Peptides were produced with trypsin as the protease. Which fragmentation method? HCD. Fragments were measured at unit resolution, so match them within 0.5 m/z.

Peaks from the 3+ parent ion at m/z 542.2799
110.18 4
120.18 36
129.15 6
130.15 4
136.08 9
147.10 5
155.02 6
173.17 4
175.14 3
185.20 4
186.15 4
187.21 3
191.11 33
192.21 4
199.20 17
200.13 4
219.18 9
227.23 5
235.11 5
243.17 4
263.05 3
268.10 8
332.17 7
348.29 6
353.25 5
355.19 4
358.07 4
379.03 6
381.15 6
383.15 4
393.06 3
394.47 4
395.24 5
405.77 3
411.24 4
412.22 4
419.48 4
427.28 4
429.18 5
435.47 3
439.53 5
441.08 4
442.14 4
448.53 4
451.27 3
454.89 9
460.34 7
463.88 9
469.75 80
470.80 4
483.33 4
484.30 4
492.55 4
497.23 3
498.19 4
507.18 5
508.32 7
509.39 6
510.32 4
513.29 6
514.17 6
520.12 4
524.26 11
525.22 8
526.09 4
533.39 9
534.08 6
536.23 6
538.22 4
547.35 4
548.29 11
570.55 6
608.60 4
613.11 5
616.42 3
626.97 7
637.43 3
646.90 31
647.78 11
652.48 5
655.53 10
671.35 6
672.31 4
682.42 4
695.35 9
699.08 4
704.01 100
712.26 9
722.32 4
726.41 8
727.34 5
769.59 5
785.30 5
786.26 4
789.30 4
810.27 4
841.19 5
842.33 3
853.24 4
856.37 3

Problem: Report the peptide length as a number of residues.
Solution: Its length is 14 residues.

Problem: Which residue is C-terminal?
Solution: K, lysine.

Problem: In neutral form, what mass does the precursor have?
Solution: 1623.818 Da, i.e. (m/z − 1.00728) × 3.

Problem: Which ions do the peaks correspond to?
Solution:
ion	m/z
y1 +K	147.10
y2 +K[Carbamidomethyl]	332.17
y4 +SE	548.29
y5 +F	695.35
y11²⁺	655.53
y12²⁺ +P	704.01
y12³⁺	469.75
b2 +AF	219.18
a2	191.11
immonium F	120.18

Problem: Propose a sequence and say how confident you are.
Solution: AFPGIISEDFSEK[Carbamidomethyl]K
How sure: high, 90%

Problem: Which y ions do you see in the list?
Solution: y1, y2, y4, y5, y11 and y12.

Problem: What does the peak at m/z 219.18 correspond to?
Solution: m/z 219.18: b2, the first 2 residues (AF), charge 1+.

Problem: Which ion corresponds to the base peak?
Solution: m/z 704.01 is identified as y12²⁺, representing the last 12 residues (PGIISEDFSEKK), charge 2+.